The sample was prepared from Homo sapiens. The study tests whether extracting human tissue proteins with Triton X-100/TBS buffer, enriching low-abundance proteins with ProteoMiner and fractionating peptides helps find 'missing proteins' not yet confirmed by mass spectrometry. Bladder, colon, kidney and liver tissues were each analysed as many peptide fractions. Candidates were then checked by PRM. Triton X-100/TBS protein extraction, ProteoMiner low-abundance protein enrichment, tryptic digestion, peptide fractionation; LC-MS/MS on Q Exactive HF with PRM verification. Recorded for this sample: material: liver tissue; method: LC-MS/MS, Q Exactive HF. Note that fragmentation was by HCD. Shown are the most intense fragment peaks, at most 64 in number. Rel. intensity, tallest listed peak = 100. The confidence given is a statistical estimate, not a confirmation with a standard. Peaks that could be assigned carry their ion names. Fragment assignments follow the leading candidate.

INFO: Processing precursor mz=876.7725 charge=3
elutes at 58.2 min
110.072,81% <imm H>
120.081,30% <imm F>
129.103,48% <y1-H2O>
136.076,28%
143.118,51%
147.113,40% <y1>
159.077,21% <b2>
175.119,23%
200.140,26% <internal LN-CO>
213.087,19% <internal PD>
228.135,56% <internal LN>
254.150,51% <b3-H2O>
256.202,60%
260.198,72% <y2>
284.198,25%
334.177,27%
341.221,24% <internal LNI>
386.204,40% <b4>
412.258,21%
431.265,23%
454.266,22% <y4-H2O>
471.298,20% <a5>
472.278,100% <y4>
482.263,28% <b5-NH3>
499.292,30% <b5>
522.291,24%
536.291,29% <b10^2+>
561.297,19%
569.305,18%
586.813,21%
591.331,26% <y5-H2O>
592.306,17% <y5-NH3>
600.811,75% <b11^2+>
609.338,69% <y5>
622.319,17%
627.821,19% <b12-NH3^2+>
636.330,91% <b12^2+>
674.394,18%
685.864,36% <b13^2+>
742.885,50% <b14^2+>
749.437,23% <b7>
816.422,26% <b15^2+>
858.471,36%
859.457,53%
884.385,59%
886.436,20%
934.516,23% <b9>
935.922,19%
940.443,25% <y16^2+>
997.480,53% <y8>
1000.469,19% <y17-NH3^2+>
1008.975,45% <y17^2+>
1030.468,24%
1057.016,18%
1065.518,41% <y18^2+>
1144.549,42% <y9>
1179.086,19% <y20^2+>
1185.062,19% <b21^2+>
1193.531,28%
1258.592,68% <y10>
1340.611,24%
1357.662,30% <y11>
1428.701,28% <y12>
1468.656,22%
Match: GTLNIIHGQHEAVNFIC[+57.0215]DHPDIK, 99%
Chemical formula: C115H178N34O35S; Error: +1.6 ppm; Share of listed intensity explained: 70%; Protein: Methylmalonate-semialdehyde/malonate-semialdehyde dehydrogenase [acylating], mitochondrial (ALDH6A1, Q02252); Protein positions: 233-255; Taxon: Homo sapiens